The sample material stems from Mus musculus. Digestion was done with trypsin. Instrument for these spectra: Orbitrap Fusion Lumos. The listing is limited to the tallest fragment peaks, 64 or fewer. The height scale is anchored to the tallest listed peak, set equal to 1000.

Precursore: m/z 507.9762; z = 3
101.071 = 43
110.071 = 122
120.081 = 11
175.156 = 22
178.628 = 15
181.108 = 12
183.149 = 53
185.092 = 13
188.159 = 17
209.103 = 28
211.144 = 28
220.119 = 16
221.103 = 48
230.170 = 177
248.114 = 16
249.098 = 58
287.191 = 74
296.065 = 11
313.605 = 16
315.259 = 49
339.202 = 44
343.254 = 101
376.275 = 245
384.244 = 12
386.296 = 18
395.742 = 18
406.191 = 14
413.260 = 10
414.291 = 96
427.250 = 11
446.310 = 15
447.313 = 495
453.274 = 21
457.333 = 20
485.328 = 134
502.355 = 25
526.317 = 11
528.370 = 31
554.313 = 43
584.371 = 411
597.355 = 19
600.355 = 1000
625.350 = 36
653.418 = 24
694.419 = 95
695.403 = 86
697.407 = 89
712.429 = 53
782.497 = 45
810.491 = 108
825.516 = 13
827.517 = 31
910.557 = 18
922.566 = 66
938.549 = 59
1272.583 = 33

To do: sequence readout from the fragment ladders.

The precursor sits at m/z 507.9762 with charge 3+, so the neutral mass is 1520.907 Da.

Series: y; read from: C-terminus; start: water plus a proton (19.018):
y1 376.275: +357.257 = K(+229.16)
y2 447.313: +71.038 = A
y3 584.371: +137.058 = H
y4 712.429: +128.058 = Q
y5 825.516: +113.087 = L/I
y6 922.566: +97.050 = P
Last y ion to whole peptide (MH+): 599.35 = an open gap

The b ions, taken from the N-terminus, build up from a proton (1.007):
b1 343.254: +342.247 = L/I with the terminal +229.16
b2 414.291: +71.037 = A
b3 485.328: +71.037 = A
b4 600.355: +115.027 = D
b5 697.407: +97.052 = P
b6 810.491: +113.084 = L/I
b7 938.549: +128.058 = Q
Subtract the last b ion from the whole peptide (MH+, less water): 565.35 = an open gap

Sequence matched: [TMT6plex]-LAADPLQHAK[TMT6plex] (theoretical mass 1520.908 Da). Caveat: nothing in these steps tells L from I.

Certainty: firm
Peak annotations: 101.07 is Q immonium, 110.07 is H immonium, 181.11 is HA-CO internal, 183.15 is PL-CO internal, 209.10 is HA internal, 211.14 is PL internal, 230.17 is tag ion, 315.26 is a1, 339.20 is PLQ internal, 343.25 is b1, 376.28 is y1, 386.30 is a2, 413.26 is y5++, 414.29 is b2, 447.31 is y2, 453.27 is y6-NH3++, 457.33 is a3, 485.33 is b3, 584.37 is y3, 600.36 is b4, 694.42 is y4-H2O, 695.40 is y4-NH3, 697.41 is b5, 712.43 is y4, 782.50 is a6, 810.49 is b6, 825.52 is y5, 910.56 is a7, 922.57 is y6, 938.55 is b7